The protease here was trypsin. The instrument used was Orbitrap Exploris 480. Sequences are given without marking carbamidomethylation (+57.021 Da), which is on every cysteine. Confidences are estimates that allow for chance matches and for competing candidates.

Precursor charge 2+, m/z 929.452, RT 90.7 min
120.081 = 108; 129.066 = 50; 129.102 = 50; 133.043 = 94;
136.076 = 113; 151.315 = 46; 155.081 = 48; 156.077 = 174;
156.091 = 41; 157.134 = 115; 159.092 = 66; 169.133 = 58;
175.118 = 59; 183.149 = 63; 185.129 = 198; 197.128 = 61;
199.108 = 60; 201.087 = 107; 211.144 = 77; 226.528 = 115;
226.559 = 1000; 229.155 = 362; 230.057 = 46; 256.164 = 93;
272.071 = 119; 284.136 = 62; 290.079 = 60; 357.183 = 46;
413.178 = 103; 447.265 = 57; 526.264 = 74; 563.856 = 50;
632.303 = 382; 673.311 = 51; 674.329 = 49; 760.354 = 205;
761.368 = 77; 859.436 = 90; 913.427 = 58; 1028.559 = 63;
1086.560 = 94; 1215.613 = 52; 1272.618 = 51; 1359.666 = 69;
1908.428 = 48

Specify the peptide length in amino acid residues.
17 residues in total.

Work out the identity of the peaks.
- imm F, 120.081
- y1, 156.077
- a2, 157.134
- b2, 185.129
- b3, 256.164
- y2, 284.136
- y3, 413.178
- y4, 526.264
- y6, 760.354
- y7, 859.436
- y9, 1086.560
- y10, 1215.613
- y11, 1272.618
- y12, 1359.666

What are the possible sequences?
ALAENSGENLVSFIEQH
Confidence in the match: confident

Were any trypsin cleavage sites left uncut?
None were missed.